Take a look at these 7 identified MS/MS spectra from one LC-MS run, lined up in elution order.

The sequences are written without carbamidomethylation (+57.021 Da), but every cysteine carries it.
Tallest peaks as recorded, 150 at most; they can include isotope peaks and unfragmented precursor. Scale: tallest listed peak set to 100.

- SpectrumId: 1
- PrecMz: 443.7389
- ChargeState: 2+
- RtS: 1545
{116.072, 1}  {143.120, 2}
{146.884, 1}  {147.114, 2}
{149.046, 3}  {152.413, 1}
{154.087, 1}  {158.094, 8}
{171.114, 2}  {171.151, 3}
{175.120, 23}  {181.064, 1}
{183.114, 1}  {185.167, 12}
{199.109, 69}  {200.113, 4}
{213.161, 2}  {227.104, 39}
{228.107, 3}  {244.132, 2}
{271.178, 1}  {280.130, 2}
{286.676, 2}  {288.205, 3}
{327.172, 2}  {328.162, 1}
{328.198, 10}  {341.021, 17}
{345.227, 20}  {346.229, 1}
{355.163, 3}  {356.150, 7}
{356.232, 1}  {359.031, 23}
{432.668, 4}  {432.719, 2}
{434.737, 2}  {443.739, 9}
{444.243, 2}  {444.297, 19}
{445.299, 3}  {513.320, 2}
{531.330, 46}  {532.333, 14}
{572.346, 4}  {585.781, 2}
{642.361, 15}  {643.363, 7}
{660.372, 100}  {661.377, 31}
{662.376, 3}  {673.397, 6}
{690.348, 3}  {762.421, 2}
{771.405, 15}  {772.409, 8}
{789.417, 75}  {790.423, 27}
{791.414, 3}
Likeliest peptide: PEESVGLR (firm)
Fragment annotation: 660.372 is y6 | 789.417 is y7 | 199.109 is a2 | 531.330 is y5 | 227.104 is b2 | 661.377 is y6 13C | 790.423 is y7 13C | 175.120 is y1 | 345.227 is y3 | 642.361 is y6-H2O | 771.405 is y7-H2O | 532.333 is y5 13C | 328.198 is y3-NH3 | 443.739 is p++ | 158.094 is y1-NH3 | 772.409 is y7-H2O 13C | 356.150 is b3 | 643.363 is y6-H2O 13C | 200.113 is a2 13C | 228.107 is b2 13C | 662.376 is y6 13C2 | 288.205 is y2 | 444.243 is p++ 13C | 171.114 is int(GL) | 434.737 is p-H2O++ | 513.320 is y5-H2O | 244.132 is int(SVG) | 143.120 is int(GL-CO) | 346.229 is y3 13C | 271.178 is y2-NH3

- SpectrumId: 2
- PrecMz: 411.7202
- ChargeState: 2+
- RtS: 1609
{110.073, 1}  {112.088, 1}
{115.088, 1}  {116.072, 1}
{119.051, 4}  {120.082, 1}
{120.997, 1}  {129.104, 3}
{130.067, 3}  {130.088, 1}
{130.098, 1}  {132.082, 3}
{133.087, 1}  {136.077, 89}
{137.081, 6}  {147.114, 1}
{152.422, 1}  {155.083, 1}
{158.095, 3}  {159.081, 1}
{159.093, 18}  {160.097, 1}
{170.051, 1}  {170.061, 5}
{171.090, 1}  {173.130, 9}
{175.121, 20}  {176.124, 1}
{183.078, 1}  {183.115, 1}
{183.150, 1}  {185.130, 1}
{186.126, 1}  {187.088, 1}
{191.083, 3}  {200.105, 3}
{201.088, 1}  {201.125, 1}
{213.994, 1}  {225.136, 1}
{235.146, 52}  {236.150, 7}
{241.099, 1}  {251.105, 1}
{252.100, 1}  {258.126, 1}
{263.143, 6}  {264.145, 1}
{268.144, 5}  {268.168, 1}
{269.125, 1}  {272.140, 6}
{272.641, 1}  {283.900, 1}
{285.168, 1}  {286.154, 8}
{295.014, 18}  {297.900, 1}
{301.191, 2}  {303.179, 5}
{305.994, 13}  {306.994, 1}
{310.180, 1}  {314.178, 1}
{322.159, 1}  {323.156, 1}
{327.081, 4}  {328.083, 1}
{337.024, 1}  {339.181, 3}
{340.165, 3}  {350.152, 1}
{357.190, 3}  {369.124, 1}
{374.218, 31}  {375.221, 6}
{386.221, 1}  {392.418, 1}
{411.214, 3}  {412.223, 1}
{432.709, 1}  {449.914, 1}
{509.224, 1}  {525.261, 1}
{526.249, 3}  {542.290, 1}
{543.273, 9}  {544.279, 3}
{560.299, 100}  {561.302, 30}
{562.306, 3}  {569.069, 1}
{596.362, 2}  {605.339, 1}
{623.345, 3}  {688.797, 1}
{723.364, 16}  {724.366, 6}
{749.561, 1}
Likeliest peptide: VYWAQR (firm)
Fragment annotation: 560.299 is y4 | 136.077 is imm. Y | 235.146 is a2 | 374.218 is y3 | 561.302 is y4 13C | 175.121 is y1 | 159.093 is imm. W | 723.364 is y5 | 543.273 is y4-NH3 | 286.154 is y2-NH3 | 236.150 is a2 13C | 137.081 is imm. Y 13C | 724.366 is y5 13C | 263.143 is b2 | 272.140 is y4-NH3++ | 375.221 is y3 13C | 303.179 is y2 | 158.095 is y1-NH3 | 200.105 is int(AQ) | 357.190 is y3-NH3 | 544.279 is y4-NH3 13C | 562.306 is y4 13C2 | 322.159 is int(YW-CO) | 258.126 is int(WA) | 272.641 is y4-NH3++ 13C | 160.097 is imm. W 13C | 112.088 is imm. R-NH3 | 350.152 is int(YW) | 542.290 is y4-H2O | 285.168 is y2-H2O | 176.124 is y1 13C | 264.145 is b2 13C

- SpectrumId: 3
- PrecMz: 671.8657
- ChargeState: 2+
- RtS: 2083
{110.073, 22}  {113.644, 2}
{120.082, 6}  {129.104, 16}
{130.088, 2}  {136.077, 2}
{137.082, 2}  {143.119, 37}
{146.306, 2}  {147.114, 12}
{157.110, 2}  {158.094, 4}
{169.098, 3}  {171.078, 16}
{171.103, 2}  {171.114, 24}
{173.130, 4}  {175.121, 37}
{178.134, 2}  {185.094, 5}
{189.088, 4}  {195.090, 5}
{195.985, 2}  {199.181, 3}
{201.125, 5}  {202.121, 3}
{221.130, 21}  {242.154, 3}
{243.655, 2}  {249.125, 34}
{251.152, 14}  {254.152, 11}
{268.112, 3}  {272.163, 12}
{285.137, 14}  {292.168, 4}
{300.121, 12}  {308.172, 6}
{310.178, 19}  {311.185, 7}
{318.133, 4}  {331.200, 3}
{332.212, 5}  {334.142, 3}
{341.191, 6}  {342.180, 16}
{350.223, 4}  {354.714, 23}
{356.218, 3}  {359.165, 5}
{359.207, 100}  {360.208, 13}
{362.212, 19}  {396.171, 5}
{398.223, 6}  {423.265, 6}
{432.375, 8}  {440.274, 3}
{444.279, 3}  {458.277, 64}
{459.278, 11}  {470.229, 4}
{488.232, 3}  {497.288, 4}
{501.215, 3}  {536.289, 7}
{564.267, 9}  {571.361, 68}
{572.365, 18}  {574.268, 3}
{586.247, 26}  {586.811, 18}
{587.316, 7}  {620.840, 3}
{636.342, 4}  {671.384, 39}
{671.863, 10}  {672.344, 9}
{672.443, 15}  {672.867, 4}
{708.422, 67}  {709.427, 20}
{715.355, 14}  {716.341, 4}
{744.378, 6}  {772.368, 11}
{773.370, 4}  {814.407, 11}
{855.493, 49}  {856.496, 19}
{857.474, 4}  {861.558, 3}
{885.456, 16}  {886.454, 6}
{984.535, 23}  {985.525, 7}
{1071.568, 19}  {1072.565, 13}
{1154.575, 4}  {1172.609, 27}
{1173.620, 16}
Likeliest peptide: AVTSEFHLVPSR (firm)
Fragment annotation: 359.207 is y3 | 571.361 is y5 | 708.422 is y6 | 458.277 is y4 | 855.493 is y7 | 143.119 is a2 | 175.121 is y1 | 1172.609 is y10 | 171.114 is b2 | 354.714 is y6++ | 984.535 is y8 | 110.073 is imm. H | 709.427 is y6 13C | 1071.568 is y9 | 856.496 is y7 13C | 586.811 is y10++ | 572.365 is y5 13C | 1173.620 is y10 13C | 885.456 is b8 | 342.180 is y3-NH3 | 171.078 is int(TS-H2O) | 251.152 is int(HL) | 285.137 is int(FH) | 1072.565 is y9 13C | 360.208 is y3 13C | 272.163 is b3 | 300.121 is int(TSE-H2O) | 459.278 is y4 13C | 772.368 is b7 | 254.152 is b3-H2O | 671.863 is p++ | 536.289 is y9++ | 587.316 is y10++ 13C | 398.223 is int(FHL) | 120.082 is imm. F | 886.454 is b8 13C | 744.378 is a7 | 185.094 is int(PS) | 201.125 is int(VT) | 636.342 is y11++ | 158.094 is y1-NH3 | 773.370 is b7 13C | 189.088 is int(TS) | 470.229 is b5-H2O | 497.288 is int(FHLV) | 318.133 is int(TSE) | 350.223 is int(HLV) | 173.130 is int(VT-CO) | 501.215 is int(SEFH) | 157.110 is y1-H2O

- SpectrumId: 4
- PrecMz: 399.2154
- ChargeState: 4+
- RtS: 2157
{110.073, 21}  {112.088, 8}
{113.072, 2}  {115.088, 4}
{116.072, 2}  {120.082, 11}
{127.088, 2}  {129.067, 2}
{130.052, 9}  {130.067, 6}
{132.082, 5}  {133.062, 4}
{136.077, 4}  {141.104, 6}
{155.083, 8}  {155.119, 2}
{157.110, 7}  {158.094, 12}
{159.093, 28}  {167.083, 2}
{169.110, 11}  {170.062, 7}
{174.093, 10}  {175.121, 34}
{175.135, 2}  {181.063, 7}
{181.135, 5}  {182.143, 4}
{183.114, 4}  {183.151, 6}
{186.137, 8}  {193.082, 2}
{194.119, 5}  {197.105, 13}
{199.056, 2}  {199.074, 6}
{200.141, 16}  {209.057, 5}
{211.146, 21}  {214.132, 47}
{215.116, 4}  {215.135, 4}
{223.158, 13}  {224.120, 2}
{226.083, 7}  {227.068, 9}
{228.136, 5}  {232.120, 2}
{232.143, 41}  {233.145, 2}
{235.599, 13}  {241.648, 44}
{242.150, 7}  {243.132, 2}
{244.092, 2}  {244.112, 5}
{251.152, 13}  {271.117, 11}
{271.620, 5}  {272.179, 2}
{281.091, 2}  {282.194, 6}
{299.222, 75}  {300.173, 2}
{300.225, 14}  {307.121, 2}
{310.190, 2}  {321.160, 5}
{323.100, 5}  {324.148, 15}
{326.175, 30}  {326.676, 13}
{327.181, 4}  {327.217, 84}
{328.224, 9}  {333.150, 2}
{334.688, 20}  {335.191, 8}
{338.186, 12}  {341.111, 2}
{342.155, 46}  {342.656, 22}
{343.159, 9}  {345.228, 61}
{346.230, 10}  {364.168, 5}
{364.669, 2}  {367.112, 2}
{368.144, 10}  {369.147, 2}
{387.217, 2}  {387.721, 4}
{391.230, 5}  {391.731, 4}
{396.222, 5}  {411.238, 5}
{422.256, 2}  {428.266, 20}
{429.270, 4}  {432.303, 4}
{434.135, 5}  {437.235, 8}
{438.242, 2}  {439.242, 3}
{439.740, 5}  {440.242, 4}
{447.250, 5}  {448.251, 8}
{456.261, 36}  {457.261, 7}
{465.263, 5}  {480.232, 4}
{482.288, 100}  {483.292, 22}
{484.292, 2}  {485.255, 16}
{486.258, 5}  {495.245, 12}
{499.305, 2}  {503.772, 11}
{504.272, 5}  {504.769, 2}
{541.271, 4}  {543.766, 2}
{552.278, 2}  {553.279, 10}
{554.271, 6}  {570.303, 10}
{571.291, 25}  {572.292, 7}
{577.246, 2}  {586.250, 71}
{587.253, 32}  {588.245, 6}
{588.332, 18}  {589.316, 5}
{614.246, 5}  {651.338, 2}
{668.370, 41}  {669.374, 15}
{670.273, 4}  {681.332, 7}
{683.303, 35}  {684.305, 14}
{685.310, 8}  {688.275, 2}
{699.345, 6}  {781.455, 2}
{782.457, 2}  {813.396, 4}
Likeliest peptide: RGLEDQNLWHIGR (firm)
Fragment annotation: 482.288 is y4 | 327.217 is b3 | 299.222 is a3 | 345.228 is y3 | 214.132 is b2 | 241.648 is y4++ | 668.370 is y5 | 232.143 is y2 | 456.261 is b4 | 175.121 is y1 | 326.175 is y5-NH3++ | 159.093 is imm. W | 571.291 is b5 | 483.292 is y4 13C | 110.073 is imm. H | 428.266 is a4 | 334.688 is y5++ | 200.141 is int(NL-CO) | 324.148 is int(WH) | 669.374 is y5 13C | 300.225 is a3 13C | 197.105 is b2-NH3 | 326.676 is y5-NH3++ 13C | 223.158 is int(HI-CO) | 251.152 is int(HI) | 158.094 is y1-NH3 | 503.772 is y8-NH3++ | 346.230 is y3 13C | 553.279 is b5-H2O | 328.224 is b3 13C | 448.251 is y7++ | 335.191 is y5++ 13C | 437.235 is int(LWH) | 112.088 is imm. R-NH3 | 186.137 is a2 | 681.332 is b6-H2O | 457.261 is b4 13C | 572.292 is b5 13C | 157.110 is y1-H2O | 242.150 is y4++ 13C | 699.345 is b6 | 504.272 is y8-NH3++ 13C | 391.230 is y6++ | 439.740 is y7-NH3++ | 228.136 is int(NL) | 465.263 is y4-NH3 | 215.116 is y2-NH3 | 813.396 is b7 | 429.270 is a4 13C | 391.731 is y6++ 13C | 215.135 is b2 13C | 440.242 is y7-NH3++ 13C | 327.181 is y5-NH3++ 13C2 | 504.769 is y8-NH3++ 13C2 | 233.145 is y2 13C | 781.455 is y6 | 484.292 is y4 13C2 | 272.179 is int(LW-CO) | 310.190 is b3-NH3 | 782.457 is y6 13C | 651.338 is y5-NH3 | 300.173 is int(LW) | 438.242 is int(LWH) 13C

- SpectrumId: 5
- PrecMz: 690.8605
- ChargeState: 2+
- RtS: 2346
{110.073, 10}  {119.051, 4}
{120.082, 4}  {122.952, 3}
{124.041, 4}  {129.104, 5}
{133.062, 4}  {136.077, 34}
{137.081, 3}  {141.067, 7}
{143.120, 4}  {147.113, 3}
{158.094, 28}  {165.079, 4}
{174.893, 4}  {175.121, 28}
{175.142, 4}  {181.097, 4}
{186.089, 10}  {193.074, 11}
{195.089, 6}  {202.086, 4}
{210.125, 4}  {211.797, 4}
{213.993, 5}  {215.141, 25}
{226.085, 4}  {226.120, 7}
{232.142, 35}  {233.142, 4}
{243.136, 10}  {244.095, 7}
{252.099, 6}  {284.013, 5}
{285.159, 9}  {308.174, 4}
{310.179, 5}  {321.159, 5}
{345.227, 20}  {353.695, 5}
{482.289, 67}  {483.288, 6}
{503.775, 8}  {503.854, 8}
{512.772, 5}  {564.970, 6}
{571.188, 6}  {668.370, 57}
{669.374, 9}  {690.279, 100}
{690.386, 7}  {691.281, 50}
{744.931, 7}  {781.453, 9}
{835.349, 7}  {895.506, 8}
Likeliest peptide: LEDQNLWHIGR (firm)
Fragment annotation: 482.289 is y4 | 668.370 is y5 | 232.142 is y2 | 158.094 is y1-NH3 | 175.121 is y1 | 215.141 is a2 | 345.227 is y3 | 243.136 is b2 | 110.073 is imm. H | 669.374 is y5 13C | 781.453 is y6 | 895.506 is y7 | 503.775 is y8-NH3++ | 244.095 is int(DQ) | 483.288 is y4 13C | 308.174 is int(HIG)

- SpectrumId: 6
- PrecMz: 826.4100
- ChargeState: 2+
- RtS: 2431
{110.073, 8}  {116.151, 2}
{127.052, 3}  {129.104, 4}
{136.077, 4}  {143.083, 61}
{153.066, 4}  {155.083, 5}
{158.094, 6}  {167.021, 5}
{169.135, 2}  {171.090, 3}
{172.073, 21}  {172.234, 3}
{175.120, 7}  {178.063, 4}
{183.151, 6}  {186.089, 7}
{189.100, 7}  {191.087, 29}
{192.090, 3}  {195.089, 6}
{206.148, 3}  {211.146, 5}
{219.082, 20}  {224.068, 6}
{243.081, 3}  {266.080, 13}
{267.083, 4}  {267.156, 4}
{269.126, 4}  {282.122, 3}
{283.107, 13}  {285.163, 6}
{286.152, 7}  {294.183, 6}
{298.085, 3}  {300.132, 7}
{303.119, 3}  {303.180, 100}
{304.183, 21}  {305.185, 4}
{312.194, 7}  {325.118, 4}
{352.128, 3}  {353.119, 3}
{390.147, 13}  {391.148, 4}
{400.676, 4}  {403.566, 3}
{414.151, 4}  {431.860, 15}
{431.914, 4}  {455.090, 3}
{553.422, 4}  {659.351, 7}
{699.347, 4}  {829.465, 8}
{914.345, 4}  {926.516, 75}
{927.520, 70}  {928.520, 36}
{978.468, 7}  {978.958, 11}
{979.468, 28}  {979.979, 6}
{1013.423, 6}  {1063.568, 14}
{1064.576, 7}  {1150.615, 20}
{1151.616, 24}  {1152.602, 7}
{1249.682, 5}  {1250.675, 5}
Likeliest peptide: (+42.01)-TCVVSHPGLLQDQR (good)
Fragment annotation: 303.180 is y2 | 926.516 is y8 | 927.520 is y8 13C | 928.520 is y8 13C2 | 1151.616 is y10 13C | 304.183 is y2 13C | 1150.615 is y10 | 1063.568 is y9 | 829.465 is y7 | 110.073 is imm. H | 175.120 is y1 | 659.351 is y5 | 1064.576 is y9 13C | 286.152 is y2-NH3 | 158.094 is y1-NH3 | 1249.682 is y11 | 1250.675 is y11 13C | 305.185 is y2 13C2

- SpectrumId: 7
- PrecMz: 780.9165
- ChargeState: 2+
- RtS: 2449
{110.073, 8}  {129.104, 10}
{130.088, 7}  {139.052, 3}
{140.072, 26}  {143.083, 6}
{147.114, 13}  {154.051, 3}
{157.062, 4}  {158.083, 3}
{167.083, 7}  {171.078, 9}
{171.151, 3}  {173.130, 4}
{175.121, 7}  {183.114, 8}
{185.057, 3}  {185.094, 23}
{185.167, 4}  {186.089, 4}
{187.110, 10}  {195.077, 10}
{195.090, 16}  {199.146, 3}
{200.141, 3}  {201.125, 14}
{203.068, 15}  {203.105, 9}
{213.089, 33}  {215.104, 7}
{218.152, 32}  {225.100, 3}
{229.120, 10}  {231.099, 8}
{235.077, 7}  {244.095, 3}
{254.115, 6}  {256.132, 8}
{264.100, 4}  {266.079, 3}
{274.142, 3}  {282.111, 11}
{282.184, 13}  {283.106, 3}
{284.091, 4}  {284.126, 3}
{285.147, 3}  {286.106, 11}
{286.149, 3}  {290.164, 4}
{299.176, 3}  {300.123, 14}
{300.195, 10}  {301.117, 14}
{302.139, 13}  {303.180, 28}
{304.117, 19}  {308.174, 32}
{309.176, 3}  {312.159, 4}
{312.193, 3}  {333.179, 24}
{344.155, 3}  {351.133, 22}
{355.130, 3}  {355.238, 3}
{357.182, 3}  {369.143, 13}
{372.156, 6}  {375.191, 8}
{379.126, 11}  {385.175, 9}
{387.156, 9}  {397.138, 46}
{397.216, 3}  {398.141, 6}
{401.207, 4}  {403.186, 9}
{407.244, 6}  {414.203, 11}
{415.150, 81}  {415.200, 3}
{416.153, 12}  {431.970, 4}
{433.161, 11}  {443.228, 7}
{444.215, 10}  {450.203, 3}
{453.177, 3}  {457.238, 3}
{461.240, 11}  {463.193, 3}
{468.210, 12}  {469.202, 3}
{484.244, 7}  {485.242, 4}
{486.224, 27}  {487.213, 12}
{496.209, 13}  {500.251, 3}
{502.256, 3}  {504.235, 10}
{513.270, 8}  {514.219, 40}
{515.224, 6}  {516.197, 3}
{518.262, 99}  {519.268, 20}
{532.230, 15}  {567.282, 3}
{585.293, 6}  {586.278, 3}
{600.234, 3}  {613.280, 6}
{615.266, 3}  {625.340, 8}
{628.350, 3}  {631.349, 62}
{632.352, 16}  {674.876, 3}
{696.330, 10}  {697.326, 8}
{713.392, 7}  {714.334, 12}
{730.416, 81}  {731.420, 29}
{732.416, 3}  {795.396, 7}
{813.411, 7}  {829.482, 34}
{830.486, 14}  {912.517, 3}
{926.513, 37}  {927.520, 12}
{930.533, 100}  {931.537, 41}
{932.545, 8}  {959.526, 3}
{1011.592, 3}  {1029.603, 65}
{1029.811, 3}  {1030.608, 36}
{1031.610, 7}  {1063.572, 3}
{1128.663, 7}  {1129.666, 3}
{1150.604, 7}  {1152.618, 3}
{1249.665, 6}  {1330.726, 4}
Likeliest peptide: ETSDVVTVVLGQDAK (firm)
Fragment annotation: 930.533 is y9 | 518.262 is y5 | 415.150 is b4-H2O | 730.416 is y7 | 1029.603 is y10 | 631.349 is y6 | 931.537 is y9 13C | 514.219 is b5-H2O | 1030.608 is y10 13C | 829.482 is y8 | 213.089 is b2-H2O | 218.152 is y2 | 731.420 is y7 13C | 333.179 is y3 | 519.268 is y5 13C | 304.117 is int(TSD) | 632.352 is y6 13C | 203.068 is int(SD) | 532.230 is b5 | 300.123 is b3-H2O | 301.117 is int(GQD) | 830.486 is y8 13C | 201.125 is y2-NH3 | 302.139 is int(SDV) | 282.184 is int(VVT-H2O) | 147.114 is y1 | 416.153 is b4-H2O 13C | 714.334 is b7-H2O | 433.161 is b4 | 286.106 is int(TSD-H2O) | 414.203 is int(LGQD) | 461.240 is y4 | 129.104 is y1-H2O | 187.110 is int(DV-CO) | 504.235 is a5 | 300.195 is int(VVT) | 444.215 is y4-NH3 | 203.105 is a2 | 403.186 is int(TSDV) | 231.099 is b2 | 932.545 is y9 13C2 | 215.104 is int(DV) | 713.392 is y7-NH3 | 813.411 is b8-H2O | 443.228 is y4-H2O | 1031.610 is y10 13C2 | 130.088 is y1-NH3 | 1128.663 is y11 | 515.224 is b5-H2O 13C | 372.156 is int(GQDA) | 401.207 is int(SDVV) | 186.089 is int(GQ) | 1330.726 is y13 | 299.176 is int(LGQ) | 200.141 is y2-H2O | 185.057 is int(SD-H2O) | 171.151 is int(VV-CO) | 912.517 is y9-H2O | 284.126 is int(SDV-H2O) | 500.251 is y5-H2O | 199.146 is int(VV) | 1129.666 is y11 13C | 244.095 is int(QD) | 1011.592 is y10-H2O

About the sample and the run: This sample is of Homo sapiens origin. Dissociation method: HCD.